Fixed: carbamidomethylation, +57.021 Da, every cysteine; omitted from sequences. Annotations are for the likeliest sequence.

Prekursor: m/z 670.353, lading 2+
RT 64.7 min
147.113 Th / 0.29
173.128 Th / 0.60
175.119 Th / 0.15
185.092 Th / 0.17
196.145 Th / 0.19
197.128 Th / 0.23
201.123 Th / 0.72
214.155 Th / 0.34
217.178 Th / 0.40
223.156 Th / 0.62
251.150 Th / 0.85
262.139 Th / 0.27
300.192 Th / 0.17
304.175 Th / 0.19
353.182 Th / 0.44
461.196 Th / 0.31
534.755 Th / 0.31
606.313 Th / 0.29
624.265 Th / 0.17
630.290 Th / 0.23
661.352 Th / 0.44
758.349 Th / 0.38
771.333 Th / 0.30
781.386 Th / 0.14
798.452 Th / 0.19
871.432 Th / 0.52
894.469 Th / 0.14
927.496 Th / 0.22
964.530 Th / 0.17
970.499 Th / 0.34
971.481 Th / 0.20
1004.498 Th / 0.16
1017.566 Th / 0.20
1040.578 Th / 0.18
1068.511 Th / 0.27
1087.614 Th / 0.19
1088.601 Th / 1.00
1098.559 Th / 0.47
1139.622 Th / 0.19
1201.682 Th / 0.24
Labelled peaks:
y1 +R 175.119
y4 +EYY 630.290
y5 +Q 758.349
y6 +L 871.432
y7 +V 970.499
y8 +Q 1098.559
b3-NH3 353.182
a2 214.155
precursor-H2O(2+) 661.352
Shortlist: {"QIQVLQEYYR": "99%"}
Theoretical neutral mass: 1338.6932 Da
Matched intensity: 26%
Backbone bonds with an ion: 6 of 9
Precursor neutral mass: 1338.691 Da
Stretches of unproven order: Q1-I2, E7-Y9
Looks chimeric with: TVVLEEPVGQLR (2+), giving b2 201.123, b3 300.192, y7 798.452, y8 927.496, y9 1040.578

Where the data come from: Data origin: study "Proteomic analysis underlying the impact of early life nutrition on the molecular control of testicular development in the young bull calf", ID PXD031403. The sample material stems from Bos taurus. Sample conditions: material: testes parenchyma. Enzyme used for proteolysis: trypsin. Setup: Q Exactive, HCD.